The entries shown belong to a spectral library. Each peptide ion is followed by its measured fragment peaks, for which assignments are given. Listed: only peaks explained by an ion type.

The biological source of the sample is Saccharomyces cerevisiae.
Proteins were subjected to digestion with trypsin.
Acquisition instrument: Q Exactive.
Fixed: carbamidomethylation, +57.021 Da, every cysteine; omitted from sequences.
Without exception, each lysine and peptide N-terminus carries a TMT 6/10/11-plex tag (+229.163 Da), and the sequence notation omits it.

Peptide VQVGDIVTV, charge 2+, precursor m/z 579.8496
118.087 5 y1
201.124 9 y2-H2O
219.135 17 y2
229.119 1 internal-DI
230.171 17 intact tag
272.125 2 internal-VGD
300.193 1 y3-H2O
301.245 3 a1
329.240 8 b1
457.299 17 b2
528.372 3 a3
556.367 6 b3
613.389 4 b4
728.416 100 b5
813.505 4 a6
841.500 19 b6
940.569 3 b7
Confidence: 0.99

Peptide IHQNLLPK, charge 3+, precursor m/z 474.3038
110.072 28 immonium H
215.114 3 internal-QN-CO
230.171 80 intact tag
237.169 13 y2++
240.661 10 b2++
243.110 8 internal-QN
304.690 56 b3++
315.260 14 a1
343.255 29 b1
353.199 22 b4-NH3++
361.712 100 b4++
376.277 58 y1
418.254 9 b5++
452.320 8 a2
480.315 59 b2
586.415 7 y3
608.374 12 b3
694.421 4 a4
722.417 16 b4
835.502 3 b5
Confidence: 0.99

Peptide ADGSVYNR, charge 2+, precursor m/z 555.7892
112.087 11 immonium R-NH3
136.076 51 immonium Y
158.093 13 y1-NH3
175.119 42 y1
230.171 100 intact tag
272.136 13 y2-NH3
273.213 9 a1
301.208 7 b1
416.235 20 b2
532.293 12 a4
542.279 7 b4-H2O
547.279 33 precursor-NH3++
560.289 44 b4
631.363 21 a5
659.357 35 b5
695.348 49 y6
810.375 10 y7
822.421 10 b6
Confidence: 0.99

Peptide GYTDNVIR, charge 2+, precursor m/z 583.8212
112.087 6 immonium R-NH3
136.076 14 immonium Y
158.093 14 y1-NH3
175.119 85 y1
185.165 3 internal-VI-CO
186.124 6 internal-NV-CO
213.160 2 internal-VI
214.119 8 internal-NV
230.078 4 internal-DN
230.171 49 intact tag
259.197 4 a1
271.177 17 y2-NH3
287.192 11 b1
288.204 8 y2
329.146 3 internal-DNV
331.125 4 internal-TDN
387.272 4 y3
422.261 9 a2
430.194 3 internal-TDNV
450.256 14 b2
484.289 10 y4-NH3
501.315 62 y4
523.309 3 a3
533.293 3 b3-H2O
551.304 11 b3
599.316 3 y5-NH3
616.343 5 y5
666.331 86 b4
717.390 7 y6
752.379 10 a5
762.365 3 b5-H2O
763.346 3 b5-NH3
780.374 100 b5
851.447 26 a6
879.442 26 b6
Confidence: 0.99